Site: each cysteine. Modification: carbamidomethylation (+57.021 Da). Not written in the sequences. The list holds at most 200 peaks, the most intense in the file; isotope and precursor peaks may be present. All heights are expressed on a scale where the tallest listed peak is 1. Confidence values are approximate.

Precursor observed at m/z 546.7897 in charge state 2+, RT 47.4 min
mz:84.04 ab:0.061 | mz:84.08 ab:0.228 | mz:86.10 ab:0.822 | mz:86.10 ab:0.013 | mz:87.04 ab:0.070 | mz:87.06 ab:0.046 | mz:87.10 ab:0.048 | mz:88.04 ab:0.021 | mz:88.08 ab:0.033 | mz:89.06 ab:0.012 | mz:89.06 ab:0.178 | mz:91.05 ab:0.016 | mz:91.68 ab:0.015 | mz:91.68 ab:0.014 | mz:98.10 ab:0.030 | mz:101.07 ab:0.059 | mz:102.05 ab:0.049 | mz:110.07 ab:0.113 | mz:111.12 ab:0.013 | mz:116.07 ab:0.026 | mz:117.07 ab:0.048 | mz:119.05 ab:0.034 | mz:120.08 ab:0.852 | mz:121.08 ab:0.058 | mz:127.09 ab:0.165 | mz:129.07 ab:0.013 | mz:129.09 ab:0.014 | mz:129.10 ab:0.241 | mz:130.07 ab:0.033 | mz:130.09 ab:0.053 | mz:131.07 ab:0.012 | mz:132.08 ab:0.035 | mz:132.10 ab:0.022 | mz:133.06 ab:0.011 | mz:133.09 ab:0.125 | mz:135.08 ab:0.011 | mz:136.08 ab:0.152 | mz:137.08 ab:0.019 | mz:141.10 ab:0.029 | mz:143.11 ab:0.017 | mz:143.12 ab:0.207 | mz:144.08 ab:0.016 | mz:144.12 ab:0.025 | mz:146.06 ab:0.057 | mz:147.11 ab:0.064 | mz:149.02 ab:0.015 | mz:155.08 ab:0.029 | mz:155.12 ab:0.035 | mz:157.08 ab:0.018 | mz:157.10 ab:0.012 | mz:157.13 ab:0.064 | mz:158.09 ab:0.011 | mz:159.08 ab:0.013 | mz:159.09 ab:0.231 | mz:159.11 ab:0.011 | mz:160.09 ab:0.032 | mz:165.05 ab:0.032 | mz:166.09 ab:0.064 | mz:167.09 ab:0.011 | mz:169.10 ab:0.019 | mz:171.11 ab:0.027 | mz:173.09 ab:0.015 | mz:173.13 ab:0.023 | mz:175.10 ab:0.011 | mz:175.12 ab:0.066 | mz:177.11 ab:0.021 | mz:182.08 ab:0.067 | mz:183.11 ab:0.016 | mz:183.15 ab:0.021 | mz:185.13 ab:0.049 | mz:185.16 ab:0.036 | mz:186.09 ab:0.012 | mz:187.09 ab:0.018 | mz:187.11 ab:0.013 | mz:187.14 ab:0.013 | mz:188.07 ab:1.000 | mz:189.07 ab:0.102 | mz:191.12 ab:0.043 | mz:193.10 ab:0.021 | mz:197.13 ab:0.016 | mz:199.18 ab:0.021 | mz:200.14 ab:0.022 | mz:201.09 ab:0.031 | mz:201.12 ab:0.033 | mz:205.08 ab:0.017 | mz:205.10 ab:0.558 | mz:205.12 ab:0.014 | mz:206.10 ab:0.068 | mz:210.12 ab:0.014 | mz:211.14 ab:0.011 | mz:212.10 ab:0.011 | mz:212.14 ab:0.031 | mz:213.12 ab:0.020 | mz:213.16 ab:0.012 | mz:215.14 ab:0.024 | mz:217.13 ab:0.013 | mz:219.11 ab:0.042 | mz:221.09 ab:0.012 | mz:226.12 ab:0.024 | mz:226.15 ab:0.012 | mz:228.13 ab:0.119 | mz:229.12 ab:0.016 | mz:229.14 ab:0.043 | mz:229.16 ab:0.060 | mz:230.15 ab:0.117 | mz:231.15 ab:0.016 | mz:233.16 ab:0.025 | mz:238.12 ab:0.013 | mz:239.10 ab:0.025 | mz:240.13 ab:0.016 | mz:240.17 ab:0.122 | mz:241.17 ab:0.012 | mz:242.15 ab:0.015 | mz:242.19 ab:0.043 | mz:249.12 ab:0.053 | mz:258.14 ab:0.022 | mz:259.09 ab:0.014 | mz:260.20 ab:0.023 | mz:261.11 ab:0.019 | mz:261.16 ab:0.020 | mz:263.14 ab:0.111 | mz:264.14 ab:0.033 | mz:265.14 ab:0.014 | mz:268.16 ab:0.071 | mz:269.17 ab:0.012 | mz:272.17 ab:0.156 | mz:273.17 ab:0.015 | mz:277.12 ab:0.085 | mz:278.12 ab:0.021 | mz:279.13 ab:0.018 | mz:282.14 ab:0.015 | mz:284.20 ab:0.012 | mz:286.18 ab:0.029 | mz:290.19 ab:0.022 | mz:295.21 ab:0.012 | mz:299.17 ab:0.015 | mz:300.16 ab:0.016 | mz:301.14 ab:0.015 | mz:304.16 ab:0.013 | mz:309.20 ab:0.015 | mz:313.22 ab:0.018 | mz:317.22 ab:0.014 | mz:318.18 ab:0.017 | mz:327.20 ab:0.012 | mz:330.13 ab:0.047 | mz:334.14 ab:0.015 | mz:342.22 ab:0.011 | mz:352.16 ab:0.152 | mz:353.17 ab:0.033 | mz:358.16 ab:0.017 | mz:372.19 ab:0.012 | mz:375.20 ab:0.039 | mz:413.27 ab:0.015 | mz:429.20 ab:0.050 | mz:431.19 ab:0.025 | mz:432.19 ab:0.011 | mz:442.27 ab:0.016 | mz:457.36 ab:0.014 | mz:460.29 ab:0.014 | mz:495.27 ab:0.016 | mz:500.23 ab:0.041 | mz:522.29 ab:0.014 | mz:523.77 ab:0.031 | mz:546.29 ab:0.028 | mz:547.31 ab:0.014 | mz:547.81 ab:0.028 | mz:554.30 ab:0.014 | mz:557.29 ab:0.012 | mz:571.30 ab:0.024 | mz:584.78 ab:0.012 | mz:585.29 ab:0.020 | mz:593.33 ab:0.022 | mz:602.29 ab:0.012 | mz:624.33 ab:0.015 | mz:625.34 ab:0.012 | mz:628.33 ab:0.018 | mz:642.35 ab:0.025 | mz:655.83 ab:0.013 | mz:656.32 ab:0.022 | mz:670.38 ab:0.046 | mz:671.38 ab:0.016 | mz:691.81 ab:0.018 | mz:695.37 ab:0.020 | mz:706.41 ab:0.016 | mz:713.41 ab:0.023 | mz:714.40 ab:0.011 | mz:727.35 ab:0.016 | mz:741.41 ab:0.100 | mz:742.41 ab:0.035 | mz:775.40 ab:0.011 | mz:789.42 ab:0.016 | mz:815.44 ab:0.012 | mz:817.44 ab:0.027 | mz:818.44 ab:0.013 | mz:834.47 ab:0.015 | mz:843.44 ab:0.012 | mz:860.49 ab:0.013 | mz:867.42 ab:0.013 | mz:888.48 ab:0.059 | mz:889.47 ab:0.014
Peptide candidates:
1. LKAEEVAFW [0.70]
Neutral mass: 1091.565 Da
Peak identities:
  84.04 E-H2O immonium
  84.08 K-NH3 immonium
  86.10 L/I immonium
  102.05 E immonium
  120.08 F immonium
  121.08 F immonium M+1
  159.09 W immonium
  160.09 W immonium M+1
  187.09 y1-H2O
  205.10 y1
  206.10 y1 M+1
  213.12 b4-NH3++
  242.19 b2
  282.14 EVA-H2O internal
  295.21 b3-H2O
  300.16 EVA internal
  313.22 b3
  318.18 VAF internal
  330.13 AEE internal
  352.16 y2
  353.17 y2 M+1
  358.16 EEV internal
  429.20 AEEV internal
  442.27 b4
  571.30 b5
  670.38 b6
  671.38 b6 M+1
  741.41 b7
  742.41 b7 M+1
  860.49 a8
  888.48 b8

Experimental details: Recorded for this sample: genotype: wild type; material: lung. Proteins were cut into peptides with trypsin. Fragmentation method: HCD.